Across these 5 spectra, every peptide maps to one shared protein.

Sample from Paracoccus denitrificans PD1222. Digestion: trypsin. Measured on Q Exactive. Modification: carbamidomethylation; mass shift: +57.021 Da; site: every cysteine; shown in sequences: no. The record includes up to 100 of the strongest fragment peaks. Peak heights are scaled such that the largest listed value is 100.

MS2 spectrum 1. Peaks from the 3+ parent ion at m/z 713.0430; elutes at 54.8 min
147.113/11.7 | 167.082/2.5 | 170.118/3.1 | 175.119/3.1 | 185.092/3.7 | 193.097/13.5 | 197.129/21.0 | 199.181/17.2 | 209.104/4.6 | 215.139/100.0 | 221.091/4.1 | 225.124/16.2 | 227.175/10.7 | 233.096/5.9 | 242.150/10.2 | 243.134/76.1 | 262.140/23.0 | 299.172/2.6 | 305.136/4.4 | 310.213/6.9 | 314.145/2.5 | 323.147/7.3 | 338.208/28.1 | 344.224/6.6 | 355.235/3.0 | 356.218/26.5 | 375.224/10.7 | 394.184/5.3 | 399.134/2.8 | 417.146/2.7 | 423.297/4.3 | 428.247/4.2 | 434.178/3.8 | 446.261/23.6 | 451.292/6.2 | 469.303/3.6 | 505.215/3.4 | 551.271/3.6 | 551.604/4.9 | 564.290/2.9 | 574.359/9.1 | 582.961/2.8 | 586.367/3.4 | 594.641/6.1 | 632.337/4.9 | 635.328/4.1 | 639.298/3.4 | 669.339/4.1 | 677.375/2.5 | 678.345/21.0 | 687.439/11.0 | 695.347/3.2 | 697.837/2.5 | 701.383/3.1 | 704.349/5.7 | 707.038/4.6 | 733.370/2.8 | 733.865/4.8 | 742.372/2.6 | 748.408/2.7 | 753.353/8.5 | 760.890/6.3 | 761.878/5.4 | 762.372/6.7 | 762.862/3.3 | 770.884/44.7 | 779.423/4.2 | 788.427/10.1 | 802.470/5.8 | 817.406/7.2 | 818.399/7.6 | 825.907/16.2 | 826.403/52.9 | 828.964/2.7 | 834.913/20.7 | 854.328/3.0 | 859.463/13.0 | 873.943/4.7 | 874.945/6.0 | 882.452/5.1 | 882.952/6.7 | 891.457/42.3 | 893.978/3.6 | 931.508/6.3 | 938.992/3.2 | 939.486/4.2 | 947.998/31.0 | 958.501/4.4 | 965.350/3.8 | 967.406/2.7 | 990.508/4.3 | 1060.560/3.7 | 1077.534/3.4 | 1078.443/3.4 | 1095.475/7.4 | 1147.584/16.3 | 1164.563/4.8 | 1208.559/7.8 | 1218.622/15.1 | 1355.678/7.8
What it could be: {"ELLLQGQHASEEDLKAIDK": "near certain"}
Annotated peaks:
- y1+, 147.11
- internal LL-CO, 199.18
- internal HA, 209.10
- a2+, 215.14
- b2-H2O+, 225.12
- internal LL, 227.18
- internal LQ, 242.15
- b2+, 243.13
- y2+, 262.14
- internal LQG, 299.17
- internal QGQ, 314.15
- internal GQH, 323.15
- b3-H2O+, 338.21
- y6++, 344.22
- internal LLQ, 355.24
- b3+, 356.22
- y3+, 375.22
- internal GQHA, 394.18
- y4-H2O+, 428.25
- y4+, 446.26
- b4-H2O+, 451.29
- b4+, 469.30
- y5+, 574.36
- y16+++, 594.64
- y17+++, 632.34
- y12-H2O++, 669.34
- y12++, 678.35
- y6+, 687.44
- precursor-H2O+++, 707.04
- y13-H2O++, 733.37
- y13-NH3++, 733.87
- y13++, 742.37
- y14-H2O++, 761.88
- y14-NH3++, 762.37
- y14++, 770.88
- y7+, 802.47
- y15-H2O++, 825.91
- y15-NH3++, 826.40
- y15++, 834.91
- y16-H2O++, 882.45
- y16-H2O++ 13C, 882.95
- y16++, 891.46
- y8+, 931.51
- y17-H2O++, 938.99
- y17-NH3++, 939.49
- y17++, 948.00
- y9+, 1060.56
- y10+, 1147.58
- y11+, 1218.62
- y12+, 1355.68

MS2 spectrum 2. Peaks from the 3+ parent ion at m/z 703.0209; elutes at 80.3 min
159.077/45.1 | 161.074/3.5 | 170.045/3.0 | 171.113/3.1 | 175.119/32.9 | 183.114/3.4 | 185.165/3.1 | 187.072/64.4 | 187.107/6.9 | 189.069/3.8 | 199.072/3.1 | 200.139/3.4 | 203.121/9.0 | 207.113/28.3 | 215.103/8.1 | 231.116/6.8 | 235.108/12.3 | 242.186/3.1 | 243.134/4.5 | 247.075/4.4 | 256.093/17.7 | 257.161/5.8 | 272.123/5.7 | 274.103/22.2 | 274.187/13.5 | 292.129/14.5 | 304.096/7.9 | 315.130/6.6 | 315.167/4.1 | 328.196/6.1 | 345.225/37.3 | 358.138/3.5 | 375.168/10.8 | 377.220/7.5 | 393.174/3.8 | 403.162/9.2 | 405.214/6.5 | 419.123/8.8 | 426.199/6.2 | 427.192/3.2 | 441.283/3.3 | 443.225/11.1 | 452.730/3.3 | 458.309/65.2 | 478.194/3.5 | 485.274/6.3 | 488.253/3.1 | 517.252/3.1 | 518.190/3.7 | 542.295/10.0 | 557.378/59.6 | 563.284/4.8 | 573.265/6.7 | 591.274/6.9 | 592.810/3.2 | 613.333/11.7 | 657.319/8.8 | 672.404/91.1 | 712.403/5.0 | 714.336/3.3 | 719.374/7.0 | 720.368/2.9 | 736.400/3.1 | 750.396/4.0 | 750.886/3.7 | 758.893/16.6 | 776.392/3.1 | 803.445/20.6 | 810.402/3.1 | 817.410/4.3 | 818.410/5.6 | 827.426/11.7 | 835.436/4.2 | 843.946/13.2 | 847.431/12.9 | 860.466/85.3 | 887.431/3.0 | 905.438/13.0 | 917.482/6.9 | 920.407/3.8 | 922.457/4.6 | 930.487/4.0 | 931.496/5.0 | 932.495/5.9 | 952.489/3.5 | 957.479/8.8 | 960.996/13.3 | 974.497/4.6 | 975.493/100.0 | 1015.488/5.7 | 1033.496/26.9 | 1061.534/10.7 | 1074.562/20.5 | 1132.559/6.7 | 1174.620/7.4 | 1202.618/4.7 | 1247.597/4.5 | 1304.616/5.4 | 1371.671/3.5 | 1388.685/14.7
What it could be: {"GESFGIKGEQVDGMDVLAVR": "near certain"}
Annotated peaks:
- a2+, 159.08
- internal GM-CO, 161.07
- internal GI, 171.11
- y1+, 175.12
- b2+, 187.07
- internal VD-CO, 187.11
- internal GM, 189.07
- internal SF-CO, 207.11
- internal VD, 215.10
- internal SF, 235.11
- internal IK, 242.19
- internal MD, 247.08
- b3-H2O+, 256.09
- y2-NH3+, 257.16
- internal VDG, 272.12
- b3+, 274.10
- y2+, 274.19
- internal SFG, 292.13
- internal DGM, 304.10
- internal GEQ, 315.13
- internal KGE, 315.17
- y3-NH3+, 328.20
- y3+, 345.23
- b4-H2O+, 403.16
- internal SFGI, 405.21
- internal DGMD, 419.12
- y4-NH3+, 441.28
- internal KGEQ, 443.23
- y4+, 458.31
- b5+, 478.19
- y9++, 488.25
- b10++, 517.25
- y5+, 557.38
- a6+, 563.28
- b6-H2O+, 573.27
- b6+, 591.27
- y11-H2O++, 592.81
- y6+, 672.40
- b7+, 719.37
- y14++, 758.89
- b8+, 776.39
- y7+, 803.45
- y16-NH3++, 835.44
- y16++, 843.95
- y8+, 860.47
- b9-H2O+, 887.43
- b9+, 905.44
- y17++, 917.48
- y18-NH3++, 952.49
- y9-H2O+, 957.48
- y18++, 961.00
- y9+, 975.49
- b10-H2O+, 1015.49
- b10+, 1033.50
- y10+, 1074.56
- b11+, 1132.56
- y11+, 1202.62
- b12+, 1247.60
- b13+, 1304.62
- y13+, 1388.69

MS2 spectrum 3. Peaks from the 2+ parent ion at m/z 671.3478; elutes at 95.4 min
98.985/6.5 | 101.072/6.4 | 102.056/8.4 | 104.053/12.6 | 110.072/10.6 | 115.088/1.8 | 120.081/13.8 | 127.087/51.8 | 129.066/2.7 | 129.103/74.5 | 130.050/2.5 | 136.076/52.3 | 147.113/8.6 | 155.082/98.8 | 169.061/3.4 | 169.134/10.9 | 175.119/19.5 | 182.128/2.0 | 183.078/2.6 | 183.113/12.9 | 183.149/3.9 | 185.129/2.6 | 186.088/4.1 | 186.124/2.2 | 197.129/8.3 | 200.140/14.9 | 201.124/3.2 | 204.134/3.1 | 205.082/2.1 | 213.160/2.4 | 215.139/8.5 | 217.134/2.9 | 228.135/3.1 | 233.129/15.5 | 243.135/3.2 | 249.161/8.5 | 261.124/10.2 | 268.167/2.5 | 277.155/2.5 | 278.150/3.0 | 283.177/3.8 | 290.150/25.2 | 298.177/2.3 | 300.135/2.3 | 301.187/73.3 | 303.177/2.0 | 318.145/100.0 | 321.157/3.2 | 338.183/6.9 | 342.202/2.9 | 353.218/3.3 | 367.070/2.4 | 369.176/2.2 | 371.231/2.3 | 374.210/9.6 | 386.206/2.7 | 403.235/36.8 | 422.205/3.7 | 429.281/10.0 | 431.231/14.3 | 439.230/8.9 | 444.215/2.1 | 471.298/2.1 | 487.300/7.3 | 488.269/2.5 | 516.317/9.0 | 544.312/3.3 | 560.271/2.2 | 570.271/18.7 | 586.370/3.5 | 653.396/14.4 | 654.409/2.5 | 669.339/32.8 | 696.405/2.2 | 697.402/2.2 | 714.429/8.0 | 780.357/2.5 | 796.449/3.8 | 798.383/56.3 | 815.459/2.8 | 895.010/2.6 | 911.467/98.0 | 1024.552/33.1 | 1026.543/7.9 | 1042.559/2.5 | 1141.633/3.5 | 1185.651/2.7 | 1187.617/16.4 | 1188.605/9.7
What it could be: {"GPYILEVMTYR": "near certain"}
Annotated peaks:
- Imm-E, 102.06
- Imm-M, 104.05
- a2+, 127.09
- Imm-Y, 136.08
- b2+, 155.08
- y1+, 175.12
- internal LE-CO, 215.14
- internal PY-CO, 233.13
- internal LE, 243.14
- internal YI-CO, 249.16
- internal PY, 261.12
- internal YI, 277.16
- a3+, 290.15
- b3-H2O+, 300.14
- b3+, 318.15
- y2-NH3+, 321.16
- y2+, 338.18
- internal LEV, 342.20
- internal PYI, 374.21
- a4+, 403.24
- y3-NH3+, 422.21
- b4+, 431.23
- y3+, 439.23
- a5+, 516.32
- b5+, 544.31
- y4+, 570.27
- y5+, 669.34
- y6+, 798.38
- y7+, 911.47
- y8+, 1024.55
- y9+, 1187.62

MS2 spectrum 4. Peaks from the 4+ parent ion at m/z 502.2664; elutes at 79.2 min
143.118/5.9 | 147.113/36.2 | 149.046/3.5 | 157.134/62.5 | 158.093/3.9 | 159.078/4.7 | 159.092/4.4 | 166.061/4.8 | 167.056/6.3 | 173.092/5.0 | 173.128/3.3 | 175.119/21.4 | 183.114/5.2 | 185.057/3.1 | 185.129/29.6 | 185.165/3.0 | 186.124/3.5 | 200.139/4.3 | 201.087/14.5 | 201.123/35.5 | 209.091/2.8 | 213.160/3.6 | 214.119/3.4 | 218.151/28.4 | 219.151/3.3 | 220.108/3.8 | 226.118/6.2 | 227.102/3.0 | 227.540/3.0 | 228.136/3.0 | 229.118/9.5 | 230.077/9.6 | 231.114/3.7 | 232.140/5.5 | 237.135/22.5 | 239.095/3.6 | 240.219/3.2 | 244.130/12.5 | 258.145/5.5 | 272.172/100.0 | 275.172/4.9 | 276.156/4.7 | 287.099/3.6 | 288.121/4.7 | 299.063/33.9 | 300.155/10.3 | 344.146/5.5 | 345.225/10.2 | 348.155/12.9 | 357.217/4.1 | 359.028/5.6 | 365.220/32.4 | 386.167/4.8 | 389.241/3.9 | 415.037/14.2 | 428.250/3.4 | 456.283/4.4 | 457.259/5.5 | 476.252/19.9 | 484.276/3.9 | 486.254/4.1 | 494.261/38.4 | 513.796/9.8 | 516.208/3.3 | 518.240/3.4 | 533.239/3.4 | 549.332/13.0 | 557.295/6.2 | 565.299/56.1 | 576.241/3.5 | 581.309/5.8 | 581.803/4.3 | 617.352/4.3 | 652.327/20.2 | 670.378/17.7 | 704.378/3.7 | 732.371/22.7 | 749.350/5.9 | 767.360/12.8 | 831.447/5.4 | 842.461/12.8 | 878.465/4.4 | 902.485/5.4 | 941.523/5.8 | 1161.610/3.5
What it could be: {"AIDKEIKDIVNDSAEFAK": "near certain"}
Annotated peaks:
- y1+, 147.11
- a2+, 157.13
- internal SA, 159.08
- internal AE-CO, 173.09
- y3++, 183.11
- b2+, 185.13
- internal IV-CO, 185.17
- internal VN-CO, 186.12
- y2-H2O+, 200.14
- internal AE, 201.09
- y2-NH3+, 201.12
- internal IV, 213.16
- internal VN, 214.12
- y2+, 218.15
- internal ID, 229.12
- internal ND, 230.08
- internal DK, 244.13
- internal KE, 258.15
- internal SAE, 288.12
- b3+, 300.16
- internal AEF, 348.16
- internal IDK, 357.22
- y3+, 365.22
- b4+, 428.25
- internal KDIV, 456.28
- b8++, 457.26
- y4-H2O+, 476.25
- internal IDKE, 486.25
- y4+, 494.26
- b9++, 513.80
- b5+, 557.30
- y5+, 565.30
- y6+, 652.33
- b6+, 670.38
- y7-H2O+, 749.35
- y7+, 767.36

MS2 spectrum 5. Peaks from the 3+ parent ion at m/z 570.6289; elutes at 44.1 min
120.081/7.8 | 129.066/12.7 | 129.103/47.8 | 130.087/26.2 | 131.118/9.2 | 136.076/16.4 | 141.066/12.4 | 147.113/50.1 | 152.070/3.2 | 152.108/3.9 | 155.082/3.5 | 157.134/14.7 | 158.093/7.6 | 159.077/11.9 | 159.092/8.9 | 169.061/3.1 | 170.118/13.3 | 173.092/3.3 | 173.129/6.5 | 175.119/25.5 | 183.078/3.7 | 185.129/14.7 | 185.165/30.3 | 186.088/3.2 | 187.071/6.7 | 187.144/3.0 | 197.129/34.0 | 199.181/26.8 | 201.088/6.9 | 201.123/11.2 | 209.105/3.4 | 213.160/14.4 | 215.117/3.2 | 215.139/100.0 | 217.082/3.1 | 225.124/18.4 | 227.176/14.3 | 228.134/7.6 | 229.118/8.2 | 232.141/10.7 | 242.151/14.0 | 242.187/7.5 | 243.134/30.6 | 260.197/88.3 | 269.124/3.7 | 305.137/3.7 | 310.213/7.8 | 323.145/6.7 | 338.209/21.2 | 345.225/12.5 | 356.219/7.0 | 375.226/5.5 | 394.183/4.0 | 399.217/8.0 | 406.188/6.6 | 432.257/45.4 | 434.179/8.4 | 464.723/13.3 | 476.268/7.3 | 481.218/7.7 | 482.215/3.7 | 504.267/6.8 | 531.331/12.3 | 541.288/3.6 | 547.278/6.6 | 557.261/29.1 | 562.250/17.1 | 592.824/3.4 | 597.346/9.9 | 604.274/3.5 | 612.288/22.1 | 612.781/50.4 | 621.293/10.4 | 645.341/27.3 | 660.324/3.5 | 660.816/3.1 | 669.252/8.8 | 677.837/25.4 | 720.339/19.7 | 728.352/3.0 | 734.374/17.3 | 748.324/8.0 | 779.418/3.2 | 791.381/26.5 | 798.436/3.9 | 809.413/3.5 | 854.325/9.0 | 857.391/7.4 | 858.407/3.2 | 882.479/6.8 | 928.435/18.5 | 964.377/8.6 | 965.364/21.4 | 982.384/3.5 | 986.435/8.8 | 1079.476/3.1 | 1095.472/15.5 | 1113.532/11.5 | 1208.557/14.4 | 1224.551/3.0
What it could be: {"ELLLQGQHASEEDLK": "near certain"}
Annotated peaks:
- y1-H2O+, 129.10
- y1-NH3+, 130.09
- internal AS-H2O, 141.07
- y1+, 147.11
- internal QG-CO, 158.09
- internal AS, 159.08
- internal QG, 186.09
- internal LL-CO, 199.18
- internal DL-CO, 201.12
- internal HA, 209.11
- a2+, 215.14
- internal SE, 217.08
- b2-H2O+, 225.12
- internal LL, 227.18
- internal DL, 229.12
- internal LQ, 242.15
- y2-H2O+, 242.19
- b2+, 243.13
- y2+, 260.20
- internal GQH, 323.15
- b3-H2O+, 338.21
- b3+, 356.22
- y3+, 375.23
- internal GQHA, 394.18
- y8++, 464.72
- y4+, 504.27
- y10++, 557.26
- y11-H2O++, 612.29
- y11-NH3++, 612.78
- y11++, 621.29
- y12++, 677.84
- y6+, 720.34
- y13++, 734.37
- y7+, 791.38
- y8+, 928.44
- y11-NH3+, 1224.55

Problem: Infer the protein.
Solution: Pyruvate dehydrogenase E1 component subunit alpha (pdhA, A1B8W4).

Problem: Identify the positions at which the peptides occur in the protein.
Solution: GESFGIKGEQVDGMDVLAVR (206-225), GPYILEVMTYR (240-250), ELLLQGQHASEEDLK (283-297), ELLLQGQHASEEDLKAIDK (283-301), AIDKEIKDIVNDSAEFAK (298-315).

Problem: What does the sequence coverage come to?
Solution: 19% of the sequence (64 out of 343 residues).